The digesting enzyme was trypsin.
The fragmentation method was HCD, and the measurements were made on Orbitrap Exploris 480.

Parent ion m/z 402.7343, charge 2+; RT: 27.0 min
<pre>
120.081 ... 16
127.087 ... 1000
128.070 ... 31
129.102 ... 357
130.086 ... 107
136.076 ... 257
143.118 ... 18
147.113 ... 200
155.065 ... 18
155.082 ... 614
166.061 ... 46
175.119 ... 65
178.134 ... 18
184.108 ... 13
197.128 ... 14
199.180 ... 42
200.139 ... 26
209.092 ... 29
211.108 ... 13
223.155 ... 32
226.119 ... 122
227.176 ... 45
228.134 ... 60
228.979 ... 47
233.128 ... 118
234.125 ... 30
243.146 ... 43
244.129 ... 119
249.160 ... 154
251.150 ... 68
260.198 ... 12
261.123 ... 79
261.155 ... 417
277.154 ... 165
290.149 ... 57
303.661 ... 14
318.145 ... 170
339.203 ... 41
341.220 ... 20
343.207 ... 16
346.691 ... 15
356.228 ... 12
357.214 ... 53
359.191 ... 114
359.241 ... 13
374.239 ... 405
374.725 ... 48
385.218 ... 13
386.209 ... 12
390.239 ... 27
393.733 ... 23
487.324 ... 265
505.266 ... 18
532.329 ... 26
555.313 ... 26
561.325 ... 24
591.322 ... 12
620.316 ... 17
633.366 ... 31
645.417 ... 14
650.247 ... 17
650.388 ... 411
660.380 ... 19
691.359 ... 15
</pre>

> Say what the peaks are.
[(127.087, "a2"), (129.102, "y1-H2O"), (130.086, "y1-NH3"), (136.076, "Imm-Y"), (147.113, "y1"), (155.082, "b2"), (199.180, "int IL-CO"), (200.139, "int LN-CO"), (227.176, "int IL"), (228.134, "int LN"), (233.128, "int PY-CO"), (243.146, "y2-H2O"), (244.129, "y2-NH3"), (249.160, "int YI-CO"), (261.123, "int PY"), (261.155, "y2"), (277.154, "int YI"), (290.149, "a3"), (318.145, "b3"), (341.220, "int ILN"), (356.228, "y3-H2O"), (357.214, "y3-NH3"), (374.239, "y3"), (390.239, "int YIL"), (393.733, "prec-H2O 2+"), (487.324, "y4"), (633.366, "y5-NH3"), (650.388, "y5")]

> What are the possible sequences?
GPYILNK (prob. 99%)

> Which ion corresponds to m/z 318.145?
m/z 318.145 is due to b3, that is, the first 3 residues (GPY), charge 1+.

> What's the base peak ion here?
m/z 127.087 is a2: the first 2 residues (GP), charge 1+, minus CO.

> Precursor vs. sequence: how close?
We calculate m/z 402.7343, so the error is -0.1 ppm.